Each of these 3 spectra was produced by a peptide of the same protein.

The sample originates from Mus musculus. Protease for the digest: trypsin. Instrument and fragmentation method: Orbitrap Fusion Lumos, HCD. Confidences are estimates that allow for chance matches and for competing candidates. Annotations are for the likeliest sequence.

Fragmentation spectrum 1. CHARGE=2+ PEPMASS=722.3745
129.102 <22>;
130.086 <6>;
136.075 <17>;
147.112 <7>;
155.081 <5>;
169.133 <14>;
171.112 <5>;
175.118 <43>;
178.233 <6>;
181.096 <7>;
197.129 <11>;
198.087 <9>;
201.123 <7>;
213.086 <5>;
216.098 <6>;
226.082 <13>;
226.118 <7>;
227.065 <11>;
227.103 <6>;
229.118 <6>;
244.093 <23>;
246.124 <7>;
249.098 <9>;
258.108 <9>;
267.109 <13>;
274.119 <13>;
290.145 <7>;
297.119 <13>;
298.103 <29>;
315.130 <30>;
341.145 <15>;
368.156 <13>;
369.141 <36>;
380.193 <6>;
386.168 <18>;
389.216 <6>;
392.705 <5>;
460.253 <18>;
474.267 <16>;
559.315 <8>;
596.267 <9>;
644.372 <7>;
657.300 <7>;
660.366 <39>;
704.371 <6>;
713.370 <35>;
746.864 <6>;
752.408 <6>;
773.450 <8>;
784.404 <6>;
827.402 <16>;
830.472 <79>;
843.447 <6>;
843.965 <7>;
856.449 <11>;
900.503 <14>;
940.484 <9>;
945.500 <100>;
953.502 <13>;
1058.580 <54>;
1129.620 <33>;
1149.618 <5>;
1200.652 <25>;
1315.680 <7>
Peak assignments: 945.500 (y(9)); 830.472 (y(8)); 1058.580 (y(10)); 175.118 (y(1)); 660.366 (y(6)); 369.141 (b(4)-NH3); 713.370 (precursor-H2O²⁺); 1129.620 (y(11)); 315.130 (b(3)); 298.103 (b(3)-NH3); 1200.652 (y(12)); 244.093 (b(2)); 386.168 (b(4)); 460.253 (y(4)); 297.119 (b(3)-H2O); 368.156 (b(4)-H2O); 226.082 (b(2)-H2O); 227.065 (b(2)-NH3); 596.267 (b(6)-H2O); 258.108 (int. DAA); 559.315 (y(5)); 773.450 (y(7)); 201.123 (int. TV); 290.145 (y(2)); 1315.680 (y(13)); 389.216 (y(3)); 216.098 (a(2)); 229.118 (int. LD); 171.112 (int. GI)
Assignment: QDAALDGITVAVDR
Posterior probability: 99%

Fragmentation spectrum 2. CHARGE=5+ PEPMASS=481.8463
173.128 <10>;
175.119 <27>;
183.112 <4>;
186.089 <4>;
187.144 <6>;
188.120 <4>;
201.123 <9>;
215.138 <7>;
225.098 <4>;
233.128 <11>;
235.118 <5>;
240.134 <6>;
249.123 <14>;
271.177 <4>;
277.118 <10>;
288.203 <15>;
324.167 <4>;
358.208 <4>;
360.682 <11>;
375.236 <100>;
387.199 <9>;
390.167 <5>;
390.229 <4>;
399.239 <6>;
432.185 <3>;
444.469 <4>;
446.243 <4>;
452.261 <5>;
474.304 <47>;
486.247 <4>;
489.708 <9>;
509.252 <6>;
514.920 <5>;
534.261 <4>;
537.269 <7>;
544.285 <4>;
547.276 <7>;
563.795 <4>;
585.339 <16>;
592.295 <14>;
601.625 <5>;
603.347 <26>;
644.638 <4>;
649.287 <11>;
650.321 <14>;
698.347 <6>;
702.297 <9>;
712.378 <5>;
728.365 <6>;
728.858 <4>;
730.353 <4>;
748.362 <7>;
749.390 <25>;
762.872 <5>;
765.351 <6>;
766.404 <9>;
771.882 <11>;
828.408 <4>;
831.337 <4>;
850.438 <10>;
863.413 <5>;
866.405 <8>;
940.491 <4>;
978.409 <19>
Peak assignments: 375.236 (y(3)); 474.304 (y(4)); 175.119 (y(1)); 603.347 (y(5)); 749.390 (y(6)-NH3); 978.409 (b(8)); 585.339 (y(5)-H2O); 288.203 (y(2)); 249.123 (a(2)); 771.882 (b(13)²⁺); 649.287 (b(5)); 277.118 (b(2)); 173.128 (int. SI-CO); 766.404 (y(6)); 489.708 (b(8)²⁺); 201.123 (int. SI); 387.199 (b(3)-H2O); 547.276 (b(14)³⁺); 748.362 (b(6)); 728.365 (b(12)²⁺); 762.872 (b(13)-H2O²⁺); 514.920 (b(13)³⁺); 452.261 (int. KVHS); 601.625 (b(15)³⁺); 390.167 (int. PYE); 534.261 (b(4)); 644.638 (b(16)³⁺); 358.208 (y(3)-NH3); 544.285 (y(9)²⁺); 188.120 (y(3)²⁺); 183.112 (int. SI-H2O); 324.167 (int. VHS); 730.353 (b(6)-H2O); 271.177 (y(2)-NH3); 225.098 (int. HS); 432.185 (b(7)²⁺)
Assignment: FEKEDVDDIKVHSPYEVSIR
Posterior probability: 99%

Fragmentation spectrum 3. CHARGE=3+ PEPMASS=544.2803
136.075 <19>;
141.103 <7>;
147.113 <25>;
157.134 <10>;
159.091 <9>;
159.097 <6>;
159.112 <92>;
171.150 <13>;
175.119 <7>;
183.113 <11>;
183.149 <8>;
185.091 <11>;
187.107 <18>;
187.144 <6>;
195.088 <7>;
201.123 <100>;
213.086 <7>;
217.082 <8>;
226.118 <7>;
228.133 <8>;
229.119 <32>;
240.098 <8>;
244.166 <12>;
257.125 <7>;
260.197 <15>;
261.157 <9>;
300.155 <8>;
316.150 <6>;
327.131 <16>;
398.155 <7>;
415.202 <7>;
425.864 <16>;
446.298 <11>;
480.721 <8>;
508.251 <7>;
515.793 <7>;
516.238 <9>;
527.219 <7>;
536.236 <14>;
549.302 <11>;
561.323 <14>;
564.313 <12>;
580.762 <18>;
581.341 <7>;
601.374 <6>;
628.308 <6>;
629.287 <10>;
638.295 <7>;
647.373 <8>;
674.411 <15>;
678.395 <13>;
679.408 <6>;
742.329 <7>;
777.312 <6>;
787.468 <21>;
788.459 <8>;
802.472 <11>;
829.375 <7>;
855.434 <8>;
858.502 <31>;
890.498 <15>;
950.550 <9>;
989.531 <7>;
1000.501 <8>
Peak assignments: 201.123 (a(2)); 229.119 (b(2)); 147.113 (y(1)); 674.411 (y(6)); 260.197 (y(2)); 561.323 (y(5)); 802.472 (y(7)); 446.298 (y(4)); 829.375 (b(7)); 316.150 (int. LDS)
Assignment: DLQQQSEQLDSVLK
Posterior probability: 99%

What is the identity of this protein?
Synaptosomal-associated protein 47 (Snap47, Q8R570).

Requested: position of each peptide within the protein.
DLQQQSEQLDSVLK (139-152), FEKEDVDDIKVHSPYEVSIR (249-268), QDAALDGITVAVDR (384-397).

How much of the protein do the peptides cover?
They cover 12% of the protein, 48 of its 413 residues.